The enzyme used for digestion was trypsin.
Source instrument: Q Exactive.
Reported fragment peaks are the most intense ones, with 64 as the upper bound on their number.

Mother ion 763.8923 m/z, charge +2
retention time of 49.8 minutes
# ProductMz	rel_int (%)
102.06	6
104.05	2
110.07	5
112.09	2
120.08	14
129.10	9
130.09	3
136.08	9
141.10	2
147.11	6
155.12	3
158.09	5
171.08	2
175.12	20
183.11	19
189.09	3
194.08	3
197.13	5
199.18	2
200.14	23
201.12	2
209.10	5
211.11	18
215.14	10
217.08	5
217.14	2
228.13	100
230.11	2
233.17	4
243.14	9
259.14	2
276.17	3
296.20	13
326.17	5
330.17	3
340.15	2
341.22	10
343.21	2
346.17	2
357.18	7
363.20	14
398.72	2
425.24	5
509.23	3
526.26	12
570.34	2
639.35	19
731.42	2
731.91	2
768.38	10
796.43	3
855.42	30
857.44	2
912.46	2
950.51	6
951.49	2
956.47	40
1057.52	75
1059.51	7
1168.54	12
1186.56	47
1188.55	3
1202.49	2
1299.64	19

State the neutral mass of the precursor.
First m/z − 1.00728, then × 2: 1525.770 Da.

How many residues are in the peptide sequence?
It has 13 residues.

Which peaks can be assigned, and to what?
175.12 is y1, 276.17 is y2, 363.20 is y3, 526.26 is y4, 639.35 is y5, 768.38 is y6, 855.42 is y7, 956.47 is y8, 1057.52 is y9, 1186.56 is y10, 1299.64 is y11, 228.13 is b2, 341.22 is b3, 158.09 is y1-17, 259.14 is y2-17, 346.17 is y3-17, 509.23 is y4-17, 1168.54 is y10-18, 211.11 is b2-17, 200.14 is a2, 171.08 is int. TS-18, 189.09 is int. TS, 215.14 is int. LE-28, 217.08 is int. SE, 243.14 is int. LE, 330.17 is int. SEL, 357.18 is int. NLE, 102.06 is Imm-E, 112.09 is Imm-R-17, 136.08 is Imm-Y

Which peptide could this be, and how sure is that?
LNLETTSELYSTR (prob. 99%)